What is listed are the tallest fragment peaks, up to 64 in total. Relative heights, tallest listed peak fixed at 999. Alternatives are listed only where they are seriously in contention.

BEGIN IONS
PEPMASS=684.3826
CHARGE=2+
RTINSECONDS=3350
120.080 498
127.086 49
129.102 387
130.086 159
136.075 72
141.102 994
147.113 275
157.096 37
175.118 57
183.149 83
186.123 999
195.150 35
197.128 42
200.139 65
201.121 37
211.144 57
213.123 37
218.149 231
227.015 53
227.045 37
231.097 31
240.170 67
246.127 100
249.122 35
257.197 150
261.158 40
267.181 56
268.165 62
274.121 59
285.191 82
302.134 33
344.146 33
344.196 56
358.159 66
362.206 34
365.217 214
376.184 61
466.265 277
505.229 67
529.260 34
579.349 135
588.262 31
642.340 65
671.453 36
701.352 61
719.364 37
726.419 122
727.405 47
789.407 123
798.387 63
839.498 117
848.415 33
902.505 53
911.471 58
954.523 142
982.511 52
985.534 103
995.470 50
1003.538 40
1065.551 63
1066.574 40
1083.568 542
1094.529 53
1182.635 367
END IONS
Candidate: [Carbamidomethyl]-KVEDLFLTFAK
Reliability: 0.65
Not ruled out: K[Carbamidomethyl]VEDLFLTFAK (prob. 0.25)
Protein match: Spectrin alpha chain, non-erythrocytic 1 (SPTAN1, Q13813)
Protein's organism: Homo sapiens
Precursor neutral mass: 1366.751 Da
Peak identities under the best match:
imm(F)	120.080
y1-H2O	129.102
y1-NH3	130.086
y1	147.113
b1	186.123
y2-H2O	200.139
y2-NH3	201.121
y2	218.149
internal TF	249.122
a2	257.197
internal LF	261.158
b2-H2O	267.181
b2-NH3	268.165
b2	285.191
internal VED	344.146
internal FLT-H2O	344.196
internal EDL	358.159
internal FLT	362.206
y3	365.217
internal DLF	376.184
y4	466.265
internal EDLF	505.229
b4	529.260
y5	579.349
b5	642.340
y6	726.419
b6	789.407
y7	839.498
b7	902.505
y8	954.523
b8-H2O	985.534
b8	1003.538
y9-H2O	1065.551
y9	1083.568
y10	1182.635

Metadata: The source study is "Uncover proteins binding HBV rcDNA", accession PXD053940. The sample is from Homo sapiens. Sample conditions: strain: HepG2-NTCP-K7; material: cell extract; time: 5 min; extract: streptavidin bead pull-down, urea elution. Proteolysis: trypsin. Fragmentation was carried out by HCD, with Orbitrap Exploris 480 as the instrument.